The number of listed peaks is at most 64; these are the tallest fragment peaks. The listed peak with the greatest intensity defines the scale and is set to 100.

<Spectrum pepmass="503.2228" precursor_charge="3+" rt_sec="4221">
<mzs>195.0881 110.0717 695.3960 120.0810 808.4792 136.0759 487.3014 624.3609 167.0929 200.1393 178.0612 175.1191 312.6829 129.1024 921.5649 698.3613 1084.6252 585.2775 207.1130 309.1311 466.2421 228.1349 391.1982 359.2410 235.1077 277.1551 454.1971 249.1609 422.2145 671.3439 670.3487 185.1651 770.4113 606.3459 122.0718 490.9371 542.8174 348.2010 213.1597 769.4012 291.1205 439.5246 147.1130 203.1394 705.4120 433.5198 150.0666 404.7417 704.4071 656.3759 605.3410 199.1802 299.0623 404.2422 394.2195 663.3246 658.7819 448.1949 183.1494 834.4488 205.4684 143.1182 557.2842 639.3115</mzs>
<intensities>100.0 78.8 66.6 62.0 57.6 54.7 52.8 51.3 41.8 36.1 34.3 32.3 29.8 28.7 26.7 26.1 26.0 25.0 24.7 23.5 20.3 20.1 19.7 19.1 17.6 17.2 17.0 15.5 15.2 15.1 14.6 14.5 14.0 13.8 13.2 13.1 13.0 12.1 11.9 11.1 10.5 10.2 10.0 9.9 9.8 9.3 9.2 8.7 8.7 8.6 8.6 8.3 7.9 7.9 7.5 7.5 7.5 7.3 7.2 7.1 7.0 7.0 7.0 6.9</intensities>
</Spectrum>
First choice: unassigned

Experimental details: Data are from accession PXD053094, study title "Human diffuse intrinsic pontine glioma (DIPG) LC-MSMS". Biological source: Homo sapiens. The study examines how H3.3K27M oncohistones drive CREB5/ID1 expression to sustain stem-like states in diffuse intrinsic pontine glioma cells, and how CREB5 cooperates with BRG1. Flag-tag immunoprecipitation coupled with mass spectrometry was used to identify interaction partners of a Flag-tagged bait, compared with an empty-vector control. Recorded for this sample: material: anti-Flag immunoprecipitate from whole-cell lysate; extract: Flag affinity pull-down, SDS-PAGE gel bands. Digest: trypsin. The measurements used Q Exactive HF as the mass spectrometer and HCD for fragmentation.